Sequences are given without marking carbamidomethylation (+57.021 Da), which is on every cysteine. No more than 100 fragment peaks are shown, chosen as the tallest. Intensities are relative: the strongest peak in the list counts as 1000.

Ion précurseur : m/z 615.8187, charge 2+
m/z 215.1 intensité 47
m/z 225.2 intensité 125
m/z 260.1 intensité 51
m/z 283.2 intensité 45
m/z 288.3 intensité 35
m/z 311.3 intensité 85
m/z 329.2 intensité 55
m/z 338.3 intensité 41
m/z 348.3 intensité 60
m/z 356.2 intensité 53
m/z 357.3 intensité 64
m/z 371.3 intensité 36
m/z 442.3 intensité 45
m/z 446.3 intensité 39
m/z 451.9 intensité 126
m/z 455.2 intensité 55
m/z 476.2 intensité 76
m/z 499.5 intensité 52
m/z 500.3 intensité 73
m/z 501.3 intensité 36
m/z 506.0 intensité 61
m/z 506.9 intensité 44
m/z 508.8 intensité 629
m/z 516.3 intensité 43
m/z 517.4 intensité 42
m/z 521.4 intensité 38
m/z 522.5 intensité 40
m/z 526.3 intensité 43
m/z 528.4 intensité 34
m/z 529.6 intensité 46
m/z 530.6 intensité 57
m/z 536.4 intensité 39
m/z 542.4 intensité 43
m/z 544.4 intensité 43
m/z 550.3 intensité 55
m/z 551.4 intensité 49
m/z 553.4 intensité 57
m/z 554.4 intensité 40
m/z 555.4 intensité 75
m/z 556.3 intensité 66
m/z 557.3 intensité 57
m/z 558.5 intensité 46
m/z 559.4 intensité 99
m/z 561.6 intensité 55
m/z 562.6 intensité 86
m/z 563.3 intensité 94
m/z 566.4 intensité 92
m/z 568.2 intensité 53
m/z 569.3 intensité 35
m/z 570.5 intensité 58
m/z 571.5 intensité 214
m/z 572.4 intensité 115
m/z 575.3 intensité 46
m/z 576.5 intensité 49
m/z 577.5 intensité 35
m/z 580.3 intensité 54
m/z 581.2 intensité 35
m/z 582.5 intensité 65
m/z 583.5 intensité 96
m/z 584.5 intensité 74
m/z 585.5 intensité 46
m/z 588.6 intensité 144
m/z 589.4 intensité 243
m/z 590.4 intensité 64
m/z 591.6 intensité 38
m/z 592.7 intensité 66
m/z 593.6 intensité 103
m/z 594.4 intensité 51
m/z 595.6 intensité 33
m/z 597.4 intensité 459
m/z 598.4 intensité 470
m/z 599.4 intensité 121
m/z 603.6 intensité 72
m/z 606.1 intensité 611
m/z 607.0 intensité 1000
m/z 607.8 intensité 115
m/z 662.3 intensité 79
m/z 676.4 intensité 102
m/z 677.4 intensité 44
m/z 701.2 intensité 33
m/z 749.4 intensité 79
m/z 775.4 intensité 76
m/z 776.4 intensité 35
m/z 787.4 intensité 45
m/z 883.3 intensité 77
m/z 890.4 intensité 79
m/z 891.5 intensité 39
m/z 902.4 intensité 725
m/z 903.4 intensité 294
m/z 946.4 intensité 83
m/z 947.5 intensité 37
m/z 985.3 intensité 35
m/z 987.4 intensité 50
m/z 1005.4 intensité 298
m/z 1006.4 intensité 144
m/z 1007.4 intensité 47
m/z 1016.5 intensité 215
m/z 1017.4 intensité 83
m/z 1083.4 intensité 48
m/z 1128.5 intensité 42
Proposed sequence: LTNPESIQNSK [near certain, 99%]
Modifications: none
Monoisotopic mass: 1229.6252 Da
Share of listed intensity explained: 39%
Bond coverage: 7 of 10
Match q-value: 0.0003
Observed mass: 1229.623 Da
Order not fixed by the main ion series: P4-E5, N9-K11
Fragment matches: {"precursor-H2O++": 607.0, "y8": 902.4, "y9++": 508.8, "y8 iso1": 903.4, "y5": 589.4, "y9": 1016.5, "y8++": 451.9, "y6": 676.4, "y10++": 559.4, "b3-H2O": 311.3, "y9 iso1": 1017.4, "b8": 883.3, "y4": 476.2, "b5": 555.4, "y5 iso1": 590.4, "y3": 348.3, "b3": 329.2, "b2": 215.1, "y7-H2O": 787.4, "y6 iso1": 677.4}

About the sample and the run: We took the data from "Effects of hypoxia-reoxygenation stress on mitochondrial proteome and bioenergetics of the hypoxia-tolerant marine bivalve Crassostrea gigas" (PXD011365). The sample derives from Magallana gigas. Sample details: material: gill mitochondria; extract: phosphoprotein-enriched mitochondrial proteins. Digested with trypsin. Low-resolution MS/MS; allow 0.5 m/z on fragment masses.